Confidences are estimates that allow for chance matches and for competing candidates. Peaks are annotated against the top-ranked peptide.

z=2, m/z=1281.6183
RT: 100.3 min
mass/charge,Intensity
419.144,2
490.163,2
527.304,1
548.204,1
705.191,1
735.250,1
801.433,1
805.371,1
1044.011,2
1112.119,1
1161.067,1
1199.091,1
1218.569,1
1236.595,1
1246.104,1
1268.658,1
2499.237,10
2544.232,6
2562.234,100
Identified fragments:
- 419.14: b3
- 1199.09: y20-H2O++
- 2562.23: p
Proposed peptide: M(+15.99)PC(+71.04)AEDYLSVVLNQLC(+71.04)VLHEK
Match probability: 0.60
Competing matches: -
Observed mass: 2561.222 Da

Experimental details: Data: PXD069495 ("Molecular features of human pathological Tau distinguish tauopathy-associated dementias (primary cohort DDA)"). Sample organism: Homo sapiens. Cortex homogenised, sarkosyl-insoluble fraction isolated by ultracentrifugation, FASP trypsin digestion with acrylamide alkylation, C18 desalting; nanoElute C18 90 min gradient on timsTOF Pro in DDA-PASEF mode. Sample details: material: cerebral cortex; clinical group: chronic traumatic encephalopathy; extract: sarkosyl-insoluble fraction. Digested with trypsin. Mass spectrometer used: timsTOF Pro.